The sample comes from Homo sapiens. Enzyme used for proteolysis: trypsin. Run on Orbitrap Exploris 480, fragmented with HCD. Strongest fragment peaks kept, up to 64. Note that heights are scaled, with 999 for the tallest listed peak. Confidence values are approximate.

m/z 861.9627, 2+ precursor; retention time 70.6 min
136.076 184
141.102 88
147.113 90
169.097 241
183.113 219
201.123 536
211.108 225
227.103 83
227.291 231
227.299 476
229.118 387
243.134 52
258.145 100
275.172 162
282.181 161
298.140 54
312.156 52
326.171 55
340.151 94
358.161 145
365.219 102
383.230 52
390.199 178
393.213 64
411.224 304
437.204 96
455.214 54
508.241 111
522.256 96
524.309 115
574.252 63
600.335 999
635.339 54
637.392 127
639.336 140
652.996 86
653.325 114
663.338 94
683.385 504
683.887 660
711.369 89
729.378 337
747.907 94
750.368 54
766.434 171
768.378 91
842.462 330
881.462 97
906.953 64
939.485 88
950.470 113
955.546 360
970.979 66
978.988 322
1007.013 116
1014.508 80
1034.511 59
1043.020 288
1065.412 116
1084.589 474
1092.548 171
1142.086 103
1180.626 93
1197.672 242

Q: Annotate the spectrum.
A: int(PA-CO) at 141.102 | y1 at 147.113 | int(PA) at 169.097 | a2 at 201.123 | b2-H2O at 211.108 | int(EP) at 227.103 | b2 at 229.118 | int(LE) at 243.134 | y2-NH3 at 258.145 | y2 at 275.172 | int(PAL) at 282.181 | int(EPA) at 298.140 | int(VEP) at 326.171 | b3-H2O at 340.151 | b3 at 358.161 | y3 at 390.199 | int(EPAL) at 411.224 | b4-H2O at 437.204 | b4 at 455.214 | b5-H2O at 508.241 | int(PALEL) at 524.309 | y5 at 600.335 | int(PALELL) at 637.392 | b6 at 639.336 | y12²⁺ at 683.385 | y12²⁺ M+1 at 683.887 | y6-H2O at 711.369 | y6 at 729.378 | y13²⁺ at 747.907 | b7-H2O at 750.368 | b7 at 768.378 | y7 at 842.462 | b8 at 881.462 | y8 at 955.546 | y9 at 1084.589 | y10 at 1197.672

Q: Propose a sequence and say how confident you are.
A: EVEPALELLEPIDQK
Certainty: almost certain, 99%
Further peaks fit a co-eluting peptide: DLNQDSYNDVVVGAPLEDNHAGAIYIFHGFR [z=4] - y5 at 663.338 | y7 at 939.485 | b9 at 1065.412 | y10 at 1180.626